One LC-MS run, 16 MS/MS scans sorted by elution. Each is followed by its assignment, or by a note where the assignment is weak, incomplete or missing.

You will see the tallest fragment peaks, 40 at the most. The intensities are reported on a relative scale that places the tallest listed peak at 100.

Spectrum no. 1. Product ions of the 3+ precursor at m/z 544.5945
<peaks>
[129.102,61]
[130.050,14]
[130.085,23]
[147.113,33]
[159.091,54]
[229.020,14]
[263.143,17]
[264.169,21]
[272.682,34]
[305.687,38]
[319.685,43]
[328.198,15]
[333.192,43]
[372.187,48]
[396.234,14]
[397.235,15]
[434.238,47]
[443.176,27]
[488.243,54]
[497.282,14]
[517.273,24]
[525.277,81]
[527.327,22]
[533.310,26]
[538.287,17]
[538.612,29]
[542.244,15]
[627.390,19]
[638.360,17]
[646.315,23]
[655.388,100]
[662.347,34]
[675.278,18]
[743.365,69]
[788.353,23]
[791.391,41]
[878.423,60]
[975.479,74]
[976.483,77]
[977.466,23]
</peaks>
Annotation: y4 (517.273); y5 (646.315); y6 (743.365); y6(2+) (372.187); b6 (675.278); b7 (788.353)
Hits:
* KMNEDGLTPEQRVD, strong, 90%
Molecular formula: C66H110N20O26S | Calculated mass: 1630.7621 Da | Share of listed intensity explained: 14%
Probable co-eluting peptide: KRELQPSEEVTWK (3+), giving y1 (147.113); y2 (333.192); y3 (434.238); b4 (527.327); y4 (533.310); b5 (655.388); y5 (662.347); y6 (791.391); y7 (878.423); y8 (975.479)

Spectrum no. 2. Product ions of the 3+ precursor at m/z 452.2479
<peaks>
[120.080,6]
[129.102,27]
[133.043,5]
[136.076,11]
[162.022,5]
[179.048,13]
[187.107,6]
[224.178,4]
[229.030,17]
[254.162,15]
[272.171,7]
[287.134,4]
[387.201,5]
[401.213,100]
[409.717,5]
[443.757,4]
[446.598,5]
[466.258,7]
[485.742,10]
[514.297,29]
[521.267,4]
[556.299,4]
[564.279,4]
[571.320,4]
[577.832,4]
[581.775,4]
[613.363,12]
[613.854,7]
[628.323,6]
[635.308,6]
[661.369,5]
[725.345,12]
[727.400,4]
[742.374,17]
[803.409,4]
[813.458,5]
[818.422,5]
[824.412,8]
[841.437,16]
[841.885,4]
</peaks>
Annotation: y3 (401.213); y4 (514.297); y5 (613.363); y6 (727.400); b5 (628.323); b6 (742.374); b7 (841.437); y2-NH3 (287.134); b2-H2O (224.178); b6-NH3 (725.345); b7-NH3 (824.412); internal-PR (254.162)
Hits:
* KIQEENVIPRE, strong, 90%
Molecular formula: C58H99N17O20 | Calculated mass: 1353.7252 Da | Share of listed intensity explained: 54%

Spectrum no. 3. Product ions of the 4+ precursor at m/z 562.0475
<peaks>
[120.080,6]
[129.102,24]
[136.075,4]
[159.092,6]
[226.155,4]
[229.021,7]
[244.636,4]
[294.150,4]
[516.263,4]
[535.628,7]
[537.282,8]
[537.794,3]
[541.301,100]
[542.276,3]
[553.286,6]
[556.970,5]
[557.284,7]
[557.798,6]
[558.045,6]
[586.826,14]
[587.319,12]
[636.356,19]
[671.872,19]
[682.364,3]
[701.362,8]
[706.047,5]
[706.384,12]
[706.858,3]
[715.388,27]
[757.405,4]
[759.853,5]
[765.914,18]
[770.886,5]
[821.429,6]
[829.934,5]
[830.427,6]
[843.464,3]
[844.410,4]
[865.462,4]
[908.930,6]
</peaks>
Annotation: y9(2+) (586.826); y10(2+) (636.356); y11(2+) (671.872); y12(2+) (715.388); y13(2+) (765.914); y14(2+) (829.934); y15(2+) (865.462); b4 (516.263); b5(2+) (294.150); b10(2+) (537.282); y12-H2O(2+) (706.384); y13-NH3(2+) (757.405); y14-NH3(2+) (821.429); precursor-NH3(4+) (557.798); precursor-NH3(4+) iso1 (558.045)
Hits:
* KNC(cam)IAQTSAVVKNLREERE, strong, 90%
Molecular formula: C92H161N31O32S | Calculated mass: 2244.1645 Da | Share of listed intensity explained: 39%

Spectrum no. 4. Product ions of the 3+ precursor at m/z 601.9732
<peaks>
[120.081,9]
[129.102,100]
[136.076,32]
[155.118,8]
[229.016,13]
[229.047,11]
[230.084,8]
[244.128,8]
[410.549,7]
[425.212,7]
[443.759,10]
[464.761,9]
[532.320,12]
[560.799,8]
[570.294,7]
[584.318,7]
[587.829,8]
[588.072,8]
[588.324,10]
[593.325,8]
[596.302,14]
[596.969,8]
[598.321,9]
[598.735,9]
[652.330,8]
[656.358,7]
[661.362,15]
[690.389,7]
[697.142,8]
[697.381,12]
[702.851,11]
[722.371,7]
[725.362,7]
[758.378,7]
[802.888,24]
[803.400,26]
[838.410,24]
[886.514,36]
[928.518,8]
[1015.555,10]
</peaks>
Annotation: y4 (532.320); y5 (661.362); y7 (886.514); y7(2+) (443.759); y8 (1015.555); y10(2+) (652.330); y11(2+) (702.851); y13(2+) (802.888); y14(2+) (838.410); precursor-NH3(3+) (596.302); imm. F (120.081)
Hits:
* KAAETC(cam)QEPKEFRLP, very strong, 99%
Molecular formula: C78H126N22O25S | Calculated mass: 1802.8985 Da | Share of listed intensity explained: 32%

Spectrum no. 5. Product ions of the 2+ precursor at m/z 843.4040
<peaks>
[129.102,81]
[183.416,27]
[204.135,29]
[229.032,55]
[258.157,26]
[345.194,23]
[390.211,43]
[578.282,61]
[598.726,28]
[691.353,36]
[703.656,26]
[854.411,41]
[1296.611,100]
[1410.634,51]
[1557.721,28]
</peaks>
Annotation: y2 (204.135); y6 (578.282); y7 (691.353); y8 (854.411); y12 (1296.611); y13 (1410.634); y14 (1557.721); b3 (390.211); y1-H2O (129.102); b2-H2O (258.157)
Hits:
* KFNPETDYLTGTDGK, very strong, 99%
Molecular formula: C74H112N18O27 | Calculated mass: 1684.7944 Da | Share of listed intensity explained: 76%

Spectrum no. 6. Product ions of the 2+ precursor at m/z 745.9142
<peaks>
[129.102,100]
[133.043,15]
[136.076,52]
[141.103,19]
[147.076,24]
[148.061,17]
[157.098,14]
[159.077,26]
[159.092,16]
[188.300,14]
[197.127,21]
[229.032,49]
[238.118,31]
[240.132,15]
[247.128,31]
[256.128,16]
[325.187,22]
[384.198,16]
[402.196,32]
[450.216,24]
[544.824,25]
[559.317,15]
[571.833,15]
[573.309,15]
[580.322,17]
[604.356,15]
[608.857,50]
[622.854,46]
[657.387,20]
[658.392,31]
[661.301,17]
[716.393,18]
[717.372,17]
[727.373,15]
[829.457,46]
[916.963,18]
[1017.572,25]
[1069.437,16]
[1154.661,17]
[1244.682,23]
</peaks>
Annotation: y1 (148.061); y2 (247.128); b6 (604.356); b10 (1017.572); b13 (1244.682); b13(2+) (622.854)
Hits:
* KGFSIAKEGVVGAVE, strong, 90%
Molecular formula: C67H111N17O21 | Calculated mass: 1489.8140 Da | Share of listed intensity explained: 16%

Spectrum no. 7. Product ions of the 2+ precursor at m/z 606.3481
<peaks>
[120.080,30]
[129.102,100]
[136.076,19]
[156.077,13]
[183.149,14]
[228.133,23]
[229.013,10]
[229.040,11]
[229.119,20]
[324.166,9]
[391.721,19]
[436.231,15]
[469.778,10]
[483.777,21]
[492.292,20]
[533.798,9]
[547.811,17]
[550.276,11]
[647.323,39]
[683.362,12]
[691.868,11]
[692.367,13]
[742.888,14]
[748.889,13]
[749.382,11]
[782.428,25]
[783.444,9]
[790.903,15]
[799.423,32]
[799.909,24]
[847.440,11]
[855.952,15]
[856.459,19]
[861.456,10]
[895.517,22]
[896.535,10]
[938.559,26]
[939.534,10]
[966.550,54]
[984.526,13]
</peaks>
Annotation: b6 (782.428); b6(2+) (391.721); b7 (895.517); b8 (966.550); b8(2+) (483.777); b9(2+) (547.811); y2-H2O (228.133); y2-NH3 (229.119); y9-NH3(2+) (533.798); a8 (938.559)
Hits:
* KWRPVDLAQV, strong, 90%
Molecular formula: C56H90N16O14 | Calculated mass: 1210.6822 Da | Share of listed intensity explained: 30%
Probable co-eluting peptide: KVLNQQLTNHIRDTLPNFRN (4+), giving y3 (436.231); y4 (550.276); y5 (647.323); y7 (861.456)

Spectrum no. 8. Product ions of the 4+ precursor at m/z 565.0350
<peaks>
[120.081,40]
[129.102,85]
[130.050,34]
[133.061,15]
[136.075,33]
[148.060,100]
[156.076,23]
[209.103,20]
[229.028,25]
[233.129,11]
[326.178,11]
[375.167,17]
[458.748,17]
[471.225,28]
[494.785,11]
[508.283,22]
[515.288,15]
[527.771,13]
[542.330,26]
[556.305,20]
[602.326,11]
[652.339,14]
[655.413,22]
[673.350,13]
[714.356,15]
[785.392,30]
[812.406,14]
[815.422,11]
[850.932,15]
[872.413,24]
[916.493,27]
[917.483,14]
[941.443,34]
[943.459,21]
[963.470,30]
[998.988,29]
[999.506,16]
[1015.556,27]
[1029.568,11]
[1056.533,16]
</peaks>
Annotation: y1 (148.060); b4(2+) (233.129); b7 (812.406); b8 (941.443); b8(2+) (471.225); b9(2+) (527.771); b17(2+) (963.470); b18(2+) (998.988); y1-H2O (130.050); y13-H2O(2+) (714.356); imm. F (120.081)
Hits:
* KHQAFEAELSANQSRIDALE, strong, 90%
Molecular formula: C96H153N29O34 | Calculated mass: 2256.1135 Da | Share of listed intensity explained: 36%

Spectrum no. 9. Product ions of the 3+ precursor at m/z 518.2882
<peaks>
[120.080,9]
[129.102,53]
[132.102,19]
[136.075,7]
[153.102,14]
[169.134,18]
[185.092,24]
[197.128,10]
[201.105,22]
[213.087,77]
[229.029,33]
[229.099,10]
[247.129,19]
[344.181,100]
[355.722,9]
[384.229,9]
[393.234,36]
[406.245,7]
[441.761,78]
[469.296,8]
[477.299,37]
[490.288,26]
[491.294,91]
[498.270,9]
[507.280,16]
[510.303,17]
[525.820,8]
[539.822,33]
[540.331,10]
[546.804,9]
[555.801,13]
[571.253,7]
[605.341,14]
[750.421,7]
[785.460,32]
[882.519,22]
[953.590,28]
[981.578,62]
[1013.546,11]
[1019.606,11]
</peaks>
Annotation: y1 (132.102); y2 (247.129); y3 (344.181); b7 (785.460); b7(2+) (393.234); b8 (882.519); b8(2+) (441.761); b9 (981.578); b9(2+) (491.294); b10(2+) (539.822); b11(2+) (605.341); b7-H2O(2+) (384.229); a9 (953.590); internal-PV-CO (169.134); internal-PD-CO (185.092); internal-PV (197.128); internal-PM-CO (201.105); internal-PD (213.087); internal-PM (229.099)
Hits:
* KSRLQTAPVPMPDL, very strong, 99%
Molecular formula: C68H117N19O20S | Calculated mass: 1551.8443 Da | Share of listed intensity explained: 69%

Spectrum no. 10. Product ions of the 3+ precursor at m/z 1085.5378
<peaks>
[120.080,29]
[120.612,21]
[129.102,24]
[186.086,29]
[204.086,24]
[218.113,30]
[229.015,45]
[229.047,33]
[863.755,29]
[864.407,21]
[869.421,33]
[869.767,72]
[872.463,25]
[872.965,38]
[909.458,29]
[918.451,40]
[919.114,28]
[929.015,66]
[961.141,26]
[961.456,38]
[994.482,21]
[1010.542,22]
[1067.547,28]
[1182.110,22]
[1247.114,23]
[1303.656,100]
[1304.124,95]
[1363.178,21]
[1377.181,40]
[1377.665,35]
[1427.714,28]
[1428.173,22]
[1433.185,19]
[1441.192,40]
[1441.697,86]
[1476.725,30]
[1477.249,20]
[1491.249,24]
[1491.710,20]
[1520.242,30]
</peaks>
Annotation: y2 (218.113); b15(2+) (872.463); b16(2+) (929.015); b17(2+) (1010.542); b18(2+) (1067.547); b22(2+) (1303.656); b23(2+) (1377.181); b24(2+) (1441.192); imm. F (120.080); b15(2+) iso1 (872.965); b24(2+) iso1 (1441.697)
Hits:
* KGIC(cam)FIRTSRPENAIIYNNNEDFQVGQA, strong, 90%
Molecular formula: C141H220N42O45S | Calculated mass: 3253.5938 Da | Share of listed intensity explained: 36%

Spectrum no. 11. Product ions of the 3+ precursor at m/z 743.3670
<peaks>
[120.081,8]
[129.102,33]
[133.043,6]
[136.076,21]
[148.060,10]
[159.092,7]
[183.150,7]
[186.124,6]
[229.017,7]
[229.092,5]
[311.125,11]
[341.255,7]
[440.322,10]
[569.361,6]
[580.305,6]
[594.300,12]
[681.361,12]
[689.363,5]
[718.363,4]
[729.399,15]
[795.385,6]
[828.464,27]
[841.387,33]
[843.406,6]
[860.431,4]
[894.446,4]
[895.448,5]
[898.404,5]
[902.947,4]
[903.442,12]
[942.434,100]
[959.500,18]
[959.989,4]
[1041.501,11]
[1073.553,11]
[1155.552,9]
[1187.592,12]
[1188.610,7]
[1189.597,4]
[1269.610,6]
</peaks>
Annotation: y1 (148.060); y2 (311.125); y4 (580.305); y5 (681.361); y6 (841.387); y7 (942.434); y8 (1041.501); y9 (1155.552); y10 (1269.610); b3 (341.255); b4 (440.322); b5 (569.361); b6 (729.399); b7 (828.464); b8 (959.500); b9 (1073.553); b10 (1187.592); b10(2+) (594.300); b15(2+) (902.947); b15-NH3(2+) (894.446); internal-NN (229.092); imm. C(cam) (133.043); imm. Y (136.076)
Hits:
* KLVVEC(cam)VMNNVTC(cam)TRIYE, very strong, 99%
Molecular formula: C94H158N26O30S3 | Calculated mass: 2227.0799 Da | Share of listed intensity explained: 74%

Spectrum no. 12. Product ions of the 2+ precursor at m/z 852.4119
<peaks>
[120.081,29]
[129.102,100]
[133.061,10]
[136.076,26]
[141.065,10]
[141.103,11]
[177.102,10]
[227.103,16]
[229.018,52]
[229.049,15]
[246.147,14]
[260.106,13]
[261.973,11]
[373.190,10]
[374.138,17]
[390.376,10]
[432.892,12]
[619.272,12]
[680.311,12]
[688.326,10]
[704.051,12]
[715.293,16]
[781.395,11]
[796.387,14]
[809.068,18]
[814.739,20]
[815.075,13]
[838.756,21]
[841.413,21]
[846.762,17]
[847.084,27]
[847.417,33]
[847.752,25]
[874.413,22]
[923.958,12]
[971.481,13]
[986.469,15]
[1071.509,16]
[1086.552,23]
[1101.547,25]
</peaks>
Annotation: y1 (133.061); y2 (246.147); b2 (260.106); b3 (373.190); b7 (874.413); b9 (1101.547)
Hits:
* MQLKPM(ox)EINPEMLN, strong, 90%
Molecular formula: C72H122N18O23S3 | Calculated mass: 1702.8092 Da | Share of listed intensity explained: 12%

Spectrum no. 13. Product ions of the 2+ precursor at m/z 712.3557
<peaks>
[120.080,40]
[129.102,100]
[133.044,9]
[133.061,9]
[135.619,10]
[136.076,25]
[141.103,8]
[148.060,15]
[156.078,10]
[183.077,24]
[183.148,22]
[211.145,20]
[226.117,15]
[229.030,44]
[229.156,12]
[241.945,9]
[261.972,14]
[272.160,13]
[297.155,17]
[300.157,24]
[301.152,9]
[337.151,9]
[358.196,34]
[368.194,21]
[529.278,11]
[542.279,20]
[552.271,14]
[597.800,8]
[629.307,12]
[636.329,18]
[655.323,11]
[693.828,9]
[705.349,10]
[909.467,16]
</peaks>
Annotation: y1 (148.060); y3 (358.196); y5 (542.279); y9 (909.467); b3 (300.157); b2-H2O (183.077); a3 (272.160); internal-PQA (297.155); internal-PQAA (368.194)
Hits:
* (ac)-SAVSQPQAAPSPLE, strong, 90%
Molecular formula: C61H98N16O23 | Calculated mass: 1422.6991 Da | Share of listed intensity explained: 29%

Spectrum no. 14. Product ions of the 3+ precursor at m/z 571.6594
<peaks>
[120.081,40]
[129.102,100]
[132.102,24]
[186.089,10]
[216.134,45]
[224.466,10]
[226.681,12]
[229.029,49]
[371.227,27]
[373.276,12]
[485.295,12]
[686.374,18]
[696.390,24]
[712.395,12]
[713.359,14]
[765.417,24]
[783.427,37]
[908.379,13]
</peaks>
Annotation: y1 (132.102); y3 (373.276); b3 (371.227); b6 (696.390); b7 (783.427); b7-H2O (765.417)
Hits:
* KEIPVESIEEVSKII, strong, 90%
Molecular formula: C77H133N17O26 | Calculated mass: 1711.9608 Da | Share of listed intensity explained: 31%

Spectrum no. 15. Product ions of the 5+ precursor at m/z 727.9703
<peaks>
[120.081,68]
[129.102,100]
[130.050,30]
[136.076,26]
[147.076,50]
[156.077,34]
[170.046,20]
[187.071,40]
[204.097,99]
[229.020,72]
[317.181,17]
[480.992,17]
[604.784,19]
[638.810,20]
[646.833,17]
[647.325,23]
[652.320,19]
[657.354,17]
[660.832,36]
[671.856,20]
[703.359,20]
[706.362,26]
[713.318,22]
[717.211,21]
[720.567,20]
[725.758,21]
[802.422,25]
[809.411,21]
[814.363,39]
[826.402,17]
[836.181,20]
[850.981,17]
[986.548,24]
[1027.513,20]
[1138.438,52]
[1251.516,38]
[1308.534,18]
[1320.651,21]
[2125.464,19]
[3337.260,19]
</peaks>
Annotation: y1 (156.077); y6 (713.318); y7 (814.363); b11 (1320.651); b11(2+) (660.832); b14(2+) (809.411); b11-NH3(2+) (652.320); imm. F (120.081); imm. Y (136.076)
Hits:
* KEDSKLDYNNIPTVVFSHPPIGTVGLTEDEAIH, weak, 60%

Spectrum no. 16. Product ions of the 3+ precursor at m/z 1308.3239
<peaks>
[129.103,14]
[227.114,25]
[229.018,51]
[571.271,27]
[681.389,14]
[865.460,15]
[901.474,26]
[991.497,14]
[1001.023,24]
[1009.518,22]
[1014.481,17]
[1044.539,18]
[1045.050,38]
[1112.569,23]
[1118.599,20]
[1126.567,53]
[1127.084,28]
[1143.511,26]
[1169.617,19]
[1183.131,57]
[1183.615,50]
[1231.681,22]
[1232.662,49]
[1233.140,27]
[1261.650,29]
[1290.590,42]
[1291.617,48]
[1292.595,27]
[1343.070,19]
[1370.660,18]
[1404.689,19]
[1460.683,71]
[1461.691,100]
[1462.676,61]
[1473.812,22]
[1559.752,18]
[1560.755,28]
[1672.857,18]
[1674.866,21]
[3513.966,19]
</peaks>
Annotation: y2 (227.114); y5 (571.271); y9 (1014.481); y10 (1143.511); y11 (1290.590); y13 (1460.683); y14 (1559.752); y15 (1672.857); b10 (1118.599); b11 (1231.681); b16(2+) (865.460); b20(2+) (1044.539); b20(2+) iso1 (1045.050); y13 iso1 (1461.691); y14 iso1 (1560.755)
Hits:
* KTDLRFQSAAIGALQEASEAYLVGLFEDTNLC(cam)AIHA, strong, 90%
Molecular formula: C173H272N46O56S | Calculated mass: 3921.9571 Da | Share of listed intensity explained: 39%

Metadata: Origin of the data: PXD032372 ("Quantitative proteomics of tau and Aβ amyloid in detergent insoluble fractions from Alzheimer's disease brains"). The sample was obtained from Homo sapiens. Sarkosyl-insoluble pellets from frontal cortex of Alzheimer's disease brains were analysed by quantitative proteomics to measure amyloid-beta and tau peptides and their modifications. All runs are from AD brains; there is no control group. Sample details: material: frontal cortex; clinical group: Alzheimer's disease. Protein digestion was performed with Lys-N. Measured on Orbitrap Eclipse (HCD).